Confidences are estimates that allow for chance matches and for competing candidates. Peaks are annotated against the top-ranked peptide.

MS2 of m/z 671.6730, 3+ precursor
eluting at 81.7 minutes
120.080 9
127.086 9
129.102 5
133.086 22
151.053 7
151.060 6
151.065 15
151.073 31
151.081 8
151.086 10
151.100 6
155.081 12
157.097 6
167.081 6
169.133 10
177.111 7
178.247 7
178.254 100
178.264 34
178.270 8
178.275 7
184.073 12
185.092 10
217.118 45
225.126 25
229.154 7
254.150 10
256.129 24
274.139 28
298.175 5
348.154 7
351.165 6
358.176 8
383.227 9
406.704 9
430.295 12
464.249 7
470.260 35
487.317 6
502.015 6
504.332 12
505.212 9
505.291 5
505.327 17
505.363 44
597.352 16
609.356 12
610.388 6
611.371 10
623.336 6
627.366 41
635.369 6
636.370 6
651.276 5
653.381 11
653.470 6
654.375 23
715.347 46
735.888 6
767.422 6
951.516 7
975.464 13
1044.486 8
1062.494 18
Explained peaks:
- 217.118: y2
- 254.150: PVG internal
- 256.129: y3-H2O
- 274.139: y3
- 298.175: PSL internal
- 348.154: PYS internal
- 358.176: PPY internal
- 470.260: y5
- 505.212: b4
- 715.347: b6
- 767.422: y8
- 951.516: y10
- 975.464: b8
- 1044.486: b9-H2O
- 1062.494: b9
Sequence: M[Oxidation]PPYPLPYSPSPSLPVGPT [probable, 90%]
Molecular formula: C95H141N19O27S
Monoisotopic mass: 2011.9965 Da
Explained intensity: 29%
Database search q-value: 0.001
Precursor neutral mass: 2011.997 Da

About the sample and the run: organism=Homo sapiens. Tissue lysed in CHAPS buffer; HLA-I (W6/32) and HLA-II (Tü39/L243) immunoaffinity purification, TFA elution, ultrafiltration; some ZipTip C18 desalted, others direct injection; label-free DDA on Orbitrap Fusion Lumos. Take into account that no protease digestion was applied to these peptides. Acquisition details: instrument Orbitrap Fusion Lumos, fragmentation HCD.